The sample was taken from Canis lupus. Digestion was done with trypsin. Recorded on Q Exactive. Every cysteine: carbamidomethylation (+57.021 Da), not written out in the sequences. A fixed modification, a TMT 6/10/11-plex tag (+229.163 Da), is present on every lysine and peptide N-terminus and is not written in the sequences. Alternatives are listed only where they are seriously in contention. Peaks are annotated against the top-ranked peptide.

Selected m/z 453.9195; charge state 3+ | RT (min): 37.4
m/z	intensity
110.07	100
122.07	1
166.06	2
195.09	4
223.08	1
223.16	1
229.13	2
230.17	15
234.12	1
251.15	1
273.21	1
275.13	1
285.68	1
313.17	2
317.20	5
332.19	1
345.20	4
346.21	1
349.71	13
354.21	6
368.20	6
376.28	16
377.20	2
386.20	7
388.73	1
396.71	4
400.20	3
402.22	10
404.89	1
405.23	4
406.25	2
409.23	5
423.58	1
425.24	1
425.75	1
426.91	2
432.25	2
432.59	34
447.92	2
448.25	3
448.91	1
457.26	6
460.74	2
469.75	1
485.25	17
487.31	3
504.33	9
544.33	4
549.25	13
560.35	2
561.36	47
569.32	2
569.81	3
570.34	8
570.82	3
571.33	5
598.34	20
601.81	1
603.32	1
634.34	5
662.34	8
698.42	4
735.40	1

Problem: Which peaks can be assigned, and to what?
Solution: 110.07 imm(H) | 561.36 y3 | 432.59 precursor-CH4SO+++ | 598.34 b4-CH4SO | 485.25 b3-CH4SO | 376.28 y1 | 230.17 tag ion | 549.25 b3 | 349.71 y4++ | 402.22 b2 | 504.33 y2 | 662.34 b4 | 317.20 a1 | 634.34 a4 | 698.42 y4 | 544.33 y3-NH3 | 195.09 internal-HG | 345.20 b1 | 487.31 y2-NH3 | 400.20 b5++ | 448.25 precursor-H2O+++ isotope | 447.92 precursor-H2O+++ | 406.25 y5++ | 735.40 b5-CH4SO | 223.16 internal-LH-CO | 251.15 internal-LH

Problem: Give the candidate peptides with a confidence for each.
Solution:
- DGM(+15.99)LHGQK (0.99)

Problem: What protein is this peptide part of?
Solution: Beta-2-glycoprotein 1 (APOH, P33703), residues 288 to 295.

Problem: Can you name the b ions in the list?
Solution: b1, b2, b3, b4 and b5.

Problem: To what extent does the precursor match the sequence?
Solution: The expected m/z is 453.9200, making the error -1.1 ppm.

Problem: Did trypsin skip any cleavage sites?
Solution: None were missed.